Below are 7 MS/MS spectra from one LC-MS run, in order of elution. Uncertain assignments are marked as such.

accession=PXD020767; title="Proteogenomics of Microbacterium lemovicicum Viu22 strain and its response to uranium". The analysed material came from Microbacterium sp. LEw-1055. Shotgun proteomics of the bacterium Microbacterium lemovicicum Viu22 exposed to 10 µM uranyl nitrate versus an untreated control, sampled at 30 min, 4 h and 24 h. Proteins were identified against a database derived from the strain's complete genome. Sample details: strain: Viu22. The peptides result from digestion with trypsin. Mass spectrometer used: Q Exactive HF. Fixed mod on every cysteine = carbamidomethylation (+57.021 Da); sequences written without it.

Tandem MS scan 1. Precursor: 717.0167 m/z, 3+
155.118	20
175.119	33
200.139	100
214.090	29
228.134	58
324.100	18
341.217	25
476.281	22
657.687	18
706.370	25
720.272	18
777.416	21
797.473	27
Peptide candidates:
1. NILVQNCESNAQATETLSR isolated at M+1 [85%]
Intensity explained: 69%
Bonds covered: 6 of 18
Neutral mass: 2148.028 Da (M+1 peak)
Peak annotations: 175.119 = y1; 200.139 = a2; 228.134 = b2; 341.217 = b3; 476.281 = y4; 706.370 = y6; 777.416 = y7

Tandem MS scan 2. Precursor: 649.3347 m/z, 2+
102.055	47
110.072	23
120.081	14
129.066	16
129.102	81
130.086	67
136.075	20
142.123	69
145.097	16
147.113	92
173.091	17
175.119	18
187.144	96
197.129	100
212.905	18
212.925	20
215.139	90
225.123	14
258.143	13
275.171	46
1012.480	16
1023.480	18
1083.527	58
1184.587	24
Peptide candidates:
1. ITAGDLTLTDGAK plus a sodium ion in place of a proton (+21.982 Da), site not determined [40%]
Neutral mass: 1296.655 Da
Peak annotations: 129.066 = int AG; 129.102 = y1-H2O; 130.086 = y1-NH3; 145.097 = int TA-CO; 147.113 = y1; 173.091 = int TA; 187.144 = a2; 197.129 = b2-H2O; 215.139 = b2; 258.143 = y3-NH3; 275.171 = y3; 1083.527 = y11

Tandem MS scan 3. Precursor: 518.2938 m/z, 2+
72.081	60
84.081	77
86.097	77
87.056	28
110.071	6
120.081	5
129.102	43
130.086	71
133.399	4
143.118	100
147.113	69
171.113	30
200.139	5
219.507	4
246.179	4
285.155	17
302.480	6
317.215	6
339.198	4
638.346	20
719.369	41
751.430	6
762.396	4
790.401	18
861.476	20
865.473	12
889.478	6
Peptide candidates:
1. GLNILADAVK, carrying a sodium ion in place of a proton (+21.982 Da) at an undetermined site [90%]
Neutral mass: 1034.573 Da
Peak annotations: 72.081 = Imm-V; 84.081 = Imm-K-NH3; 86.097 = Imm-L/I; 87.056 = Imm-N; 129.102 = y1-H2O; 130.086 = y1-NH3; 143.118 = a2; 147.113 = y1; 171.113 = b2; 246.179 = y2; 285.155 = b3; 317.215 = y3; 638.346 = y6; 719.369 = b7; 751.430 = y7; 790.401 = b8; 861.476 = a9; 865.473 = y8; 889.478 = b9

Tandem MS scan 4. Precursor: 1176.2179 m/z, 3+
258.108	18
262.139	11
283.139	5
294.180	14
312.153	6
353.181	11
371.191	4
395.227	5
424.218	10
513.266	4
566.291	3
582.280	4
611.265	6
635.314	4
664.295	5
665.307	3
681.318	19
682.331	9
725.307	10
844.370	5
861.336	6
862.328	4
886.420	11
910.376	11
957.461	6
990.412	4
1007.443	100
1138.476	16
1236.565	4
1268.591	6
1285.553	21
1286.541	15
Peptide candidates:
1. EQIAASANTPVDAP(ox)PVTNGDYIFMPGQNGYEDK isolated at M+1 [40%]
2. EQIAASANTPVDAPP(ox)VTNGDYIFMPGQNGYEDK isolated at M+1 [40%]
3. EQIAASANTP(ox)VDAPPVTNGDYIFMPGQNGYEDK isolated at M+1 [10%]
Localization is not certain.
Neutral mass: 3525.632 Da (M+1 peak)
Peak annotations (first sequence): 258.108 = b2; 262.139 = y2; 283.139 = int PGQ; 312.153 = int PVD; 353.181 = b3-H2O; 371.191 = b3; 424.218 = b4-H2O; 513.266 = b5; 582.280 = b6-H2O; 611.265 = y5; 725.307 = y6; 886.420 = b9; 910.376 = y8; 990.412 = y9-NH3; 1007.443 = y9; 1138.476 = y10; 1268.591 = b13; 1285.553 = y11

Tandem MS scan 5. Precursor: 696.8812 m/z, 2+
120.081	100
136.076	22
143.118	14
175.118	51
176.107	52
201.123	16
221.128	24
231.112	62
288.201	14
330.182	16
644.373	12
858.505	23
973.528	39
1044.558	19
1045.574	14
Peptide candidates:
1. FTVADTLINELR isolated at M+1 [99%]
Intensity explained: 79%
Bonds covered: 6 of 11
Neutral mass: 1391.748 Da (M+1 peak)
Peak annotations: 120.081 = Imm-F; 175.118 = y1; 201.123 = int TV; 221.128 = a2; 231.112 = b2-H2O; 288.201 = y2; 330.182 = b3-H2O; 644.373 = y5; 858.505 = y7; 973.528 = y8; 1044.558 = y9

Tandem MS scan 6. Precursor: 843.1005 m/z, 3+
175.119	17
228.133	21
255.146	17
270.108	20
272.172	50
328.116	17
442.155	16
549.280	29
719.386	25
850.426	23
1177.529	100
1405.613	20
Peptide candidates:
1. AVIGPDTAALVLNNPDDMGIYNPR isolated at M+1 [90%]
Intensity explained: 100%
Bonds covered: 7 of 23
Neutral mass: 2526.280 Da (M+1 peak)
Peak annotations: 175.119 = y1; 228.133 = int LN; 255.146 = y2-NH3; 270.108 = int GPD; 272.172 = y2; 328.116 = int PDD; 442.155 = int NPDD; 549.280 = y4; 719.386 = y6; 850.426 = y7; 1177.529 = y10; 1405.613 = y12

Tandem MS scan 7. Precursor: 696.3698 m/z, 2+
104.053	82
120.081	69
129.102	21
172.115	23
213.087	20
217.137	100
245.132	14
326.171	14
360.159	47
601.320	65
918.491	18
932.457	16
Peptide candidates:
1. MLDLGFLPDIEK isolated at M+1 [90%]
Intensity explained: 92%
Bonds covered: 4 of 11
Neutral mass: 1390.725 Da (M+1 peak)
Peak annotations: 104.053 = Imm-M; 120.081 = Imm-F; 129.102 = y1-H2O; 213.087 = int PD; 217.137 = a2; 245.132 = b2; 326.171 = int LPD; 360.159 = b3; 601.320 = y5; 918.491 = y8